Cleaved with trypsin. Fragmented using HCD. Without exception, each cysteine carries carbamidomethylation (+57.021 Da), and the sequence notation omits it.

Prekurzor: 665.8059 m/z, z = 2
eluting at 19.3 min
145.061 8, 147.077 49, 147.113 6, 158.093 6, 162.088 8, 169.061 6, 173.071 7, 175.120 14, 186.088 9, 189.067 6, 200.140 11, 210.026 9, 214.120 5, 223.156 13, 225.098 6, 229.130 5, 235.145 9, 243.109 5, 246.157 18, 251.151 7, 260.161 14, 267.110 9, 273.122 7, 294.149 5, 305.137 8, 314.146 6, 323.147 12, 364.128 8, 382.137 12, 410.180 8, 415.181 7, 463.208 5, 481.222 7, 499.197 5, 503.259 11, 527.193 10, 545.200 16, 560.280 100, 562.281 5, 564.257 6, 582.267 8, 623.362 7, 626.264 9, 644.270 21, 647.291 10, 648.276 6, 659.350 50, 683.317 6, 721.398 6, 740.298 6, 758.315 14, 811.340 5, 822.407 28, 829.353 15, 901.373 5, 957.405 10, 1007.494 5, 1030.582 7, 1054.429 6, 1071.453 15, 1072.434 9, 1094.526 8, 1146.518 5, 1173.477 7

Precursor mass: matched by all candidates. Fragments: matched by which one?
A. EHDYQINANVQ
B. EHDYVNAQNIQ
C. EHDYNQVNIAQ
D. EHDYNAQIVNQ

B, peptide EHDYVNAQNIQ. How many b and y ions match? 4 for A, 11 for B, 4 for C and 4 for D.

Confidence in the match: very high
Matched peaks: y(1) at 147.077; y(2) at 260.161; b(2) at 267.110; int(NAQ) at 314.146; b(3)-H2O at 364.128; b(3) at 382.137; b(7)(2+) at 415.181; b(4)-H2O at 527.193; b(4) at 545.200; b(5)-H2O at 626.264; b(5) at 644.270; b(6)-H2O at 740.298; b(6) at 758.315; b(7)-H2O at 811.340; b(7) at 829.353; b(8) at 957.405; b(9)-NH3 at 1054.429; b(9) at 1071.453